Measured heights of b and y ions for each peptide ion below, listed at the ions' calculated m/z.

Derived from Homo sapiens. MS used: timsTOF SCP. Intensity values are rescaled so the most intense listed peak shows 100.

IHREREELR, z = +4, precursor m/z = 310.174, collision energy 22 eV
273.648 4 y4^2
288.203 67 y2
351.698 52 y5^2
416.220 100 y6^2
417.246 36 y3
475.744 56 b7^2
494.270 45 y7^2
546.288 44 y4

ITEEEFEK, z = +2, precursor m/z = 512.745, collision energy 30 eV
423.224 61 y3
552.266 56 y4
681.309 70 y5
810.352 40 y6
911.399 100 y7

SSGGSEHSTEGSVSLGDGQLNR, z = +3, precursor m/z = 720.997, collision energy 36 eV
289.162 6 y2
402.246 61 y3
415.667 53 b9^2
436.733 68 y8^2
530.305 37 y4
552.215 89 b12^2
587.326 82 y5
601.750 82 b13^2
642.248 68 b7
702.353 54 y6
729.280 61 b8
759.374 100 y7
760.371 66 y15^2
872.458 74 y8
959.490 75 y9
1103.424 23 b12

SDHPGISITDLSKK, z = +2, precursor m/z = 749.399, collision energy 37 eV
340.125 56 b3
362.240 33 y3
475.324 55 y4
494.199 52 b5
590.351 65 y5
607.283 58 b6
691.398 100 y6
694.315 20 b7
804.483 26 y7
891.515 68 y8
1023.474 18 b10
1061.620 18 y10
1136.558 28 b11
1158.673 62 y11
1223.590 11 b12

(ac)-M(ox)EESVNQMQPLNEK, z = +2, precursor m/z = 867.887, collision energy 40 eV
276.155 51 y2
319.096 50 b2
390.198 84 y3
448.138 66 b3
535.170 39 b4
600.335 100 y5
634.239 32 b5
728.394 55 y6
748.282 33 b6
859.434 47 y7
876.340 27 b7
987.493 24 y8
1007.381 42 b8
1101.536 39 y9

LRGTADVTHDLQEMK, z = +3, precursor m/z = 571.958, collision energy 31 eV
278.153 81 y2
450.716 100 y7^2
533.767 97 b10^2
590.309 90 b11^2
614.326 81 b6
648.339 58 y5
654.339 49 b12^2
713.394 64 b7
718.860 92 b13^2
763.365 42 y6
814.442 43 b8
900.424 44 y7
951.501 50 b9

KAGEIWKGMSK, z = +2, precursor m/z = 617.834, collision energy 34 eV
422.207 100 y4
685.367 26 b6
736.381 50 y6
813.462 61 b7
849.465 42 y7
870.483 62 b8
1035.529 20 y9
1106.566 18 y10

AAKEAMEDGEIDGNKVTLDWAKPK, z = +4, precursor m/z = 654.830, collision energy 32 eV
244.166 30 y2
315.192 29 y5^2
366.173 20 b7^2
372.261 27 y3
400.219 35 b4
423.687 34 b8^2
429.248 5 y7^2
443.298 31 y4
452.197 35 b9^2
471.256 40 b5
516.719 44 b10^2
529.306 38 y9^2
573.261 32 b11^2
593.353 30 y10^2
602.297 22 b6
629.377 20 y5
650.375 29 y11^2
659.285 18 b13^2
678.885 27 y12^2
731.339 24 b7
736.399 100 y13^2
744.404 41 y6
792.941 37 y14^2
846.366 36 b8
857.462 23 y15^2
857.488 11 y7
880.412 30 b17^2
885.973 30 y16^2
903.388 38 b9
943.486 54 y17^2
958.536 18 y8
1032.430 35 b10
1057.604 23 y9
1087.507 3 b20^2
1185.699 14 y10

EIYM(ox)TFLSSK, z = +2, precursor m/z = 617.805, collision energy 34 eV
234.145 61 y2
321.177 61 y3
406.197 45 b3
434.261 100 y4
581.329 73 y5
654.280 67 b5
682.377 60 y6
801.349 47 b6
829.412 57 y7
992.476 42 y8

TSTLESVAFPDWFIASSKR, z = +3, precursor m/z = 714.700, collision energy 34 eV
290.135 58 b3
303.214 56 y2
390.246 44 y3
403.219 99 b4
404.737 78 y7^2
477.278 45 y4
532.261 32 b5
548.315 78 y5
603.817 96 y10^2
661.399 59 y6
677.351 76 y11^2
712.870 100 y12^2
718.362 15 b7
762.404 60 y13^2
805.920 77 y14^2
808.468 40 y7
870.441 23 y15^2
926.983 54 y16^2
977.507 46 y17^2
984.491 46 b18^2
994.547 83 y8
1206.627 30 y10

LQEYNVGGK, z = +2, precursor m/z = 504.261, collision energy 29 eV
261.156 62 y3
360.224 73 y4
371.193 60 b3
474.267 46 y5
534.256 24 b4
637.330 44 y6
766.373 100 y7
894.432 38 y8

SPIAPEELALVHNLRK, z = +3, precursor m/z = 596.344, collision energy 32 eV
298.176 46 b3
303.214 38 y2
369.213 99 b4
416.298 24 y3
475.798 53 y8^2
530.341 36 y4
532.340 46 y9^2
596.862 50 y10^2
629.346 36 b12^2
661.383 51 y11^2
667.400 67 y5
709.909 95 y12^2
724.351 30 b7
745.428 67 y13^2
766.468 100 y6
801.970 46 y14^2
837.435 21 b8
850.496 26 y15^2
879.552 31 y7
908.472 33 b9
950.589 20 y8
1063.673 22 y9
1192.716 40 y10

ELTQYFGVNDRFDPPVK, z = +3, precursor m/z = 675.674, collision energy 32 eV
243.134 18 b2
343.234 16 y3
344.182 17 b3
440.287 100 y4
472.240 28 b4
544.280 28 y9^2
593.814 37 y10^2
622.325 33 y11^2
635.304 15 b5
695.859 35 y12^2
777.391 30 y13^2
793.368 52 b13^2
841.420 36 y14^2
891.944 29 y15^2

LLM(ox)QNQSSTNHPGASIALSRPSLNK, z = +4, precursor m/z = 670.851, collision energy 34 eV
227.175 55 b2
261.156 64 y2
374.211 16 b3
493.293 98 y9^2
558.325 6 y5
657.380 90 y13^2
705.907 69 y14^2
801.458 82 y7
831.403 40 b7
881.982 100 y17^2
914.542 88 y8
925.498 44 y18^2
969.014 32 y19^2
1033.043 32 y20^2